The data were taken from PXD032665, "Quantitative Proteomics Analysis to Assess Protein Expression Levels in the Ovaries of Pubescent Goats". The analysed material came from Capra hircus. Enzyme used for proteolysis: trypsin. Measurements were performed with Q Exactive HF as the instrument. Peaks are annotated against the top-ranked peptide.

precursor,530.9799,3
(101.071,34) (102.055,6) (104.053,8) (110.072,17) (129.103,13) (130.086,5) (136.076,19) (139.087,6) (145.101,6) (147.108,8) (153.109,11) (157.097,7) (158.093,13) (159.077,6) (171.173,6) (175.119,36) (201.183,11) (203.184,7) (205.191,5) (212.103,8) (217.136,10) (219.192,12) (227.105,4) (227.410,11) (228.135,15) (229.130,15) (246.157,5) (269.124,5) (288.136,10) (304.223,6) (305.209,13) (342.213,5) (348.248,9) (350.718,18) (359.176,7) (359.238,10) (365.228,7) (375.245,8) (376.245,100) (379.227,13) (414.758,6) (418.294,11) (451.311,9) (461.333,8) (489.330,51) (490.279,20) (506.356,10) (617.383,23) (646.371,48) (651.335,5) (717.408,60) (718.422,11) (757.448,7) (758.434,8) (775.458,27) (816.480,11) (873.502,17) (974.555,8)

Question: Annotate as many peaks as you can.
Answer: 175.119 [y1 +R], 246.157 [y2 +A], 359.238 [y3 +I], 490.279 [y4 +M], 646.371 [y6 +GV], 717.408 [y7 +A], 816.480 [y8 +V], 873.502 [y9 +G], 974.555 [y10 +T], 376.245 [b1 +[iTRAQ8plex]-A], 489.330 [b2 +L], 617.383 [b3 +Q], 775.458 [b5 +TG], 158.093 [y1-NH3], 229.130 [y2-NH3], 342.213 [y3-NH3], 757.448 [b5-H2O], 758.434 [b5-NH3], 461.333 [a2], 129.103 [int(GV-CO)], 157.097 [int(GV)], 159.077 [int(TG)], 228.135 [int(GVA)], 288.136 [int(GVM)], 359.176 [int(AGVM)], 101.071 [Imm-Q], 104.053 [Imm-M]

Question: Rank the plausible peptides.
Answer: [iTRAQ8plex]-ALQTGVAGVMIAR - high

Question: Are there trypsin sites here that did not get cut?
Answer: Missed cleavages: none.

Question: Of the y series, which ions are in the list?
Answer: y1, y2, y3, y4, y6, y7, y8, y9 and y10.

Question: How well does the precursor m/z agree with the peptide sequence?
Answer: The theoretical value, m/z 530.9816, yields a relative error of -3.2 ppm.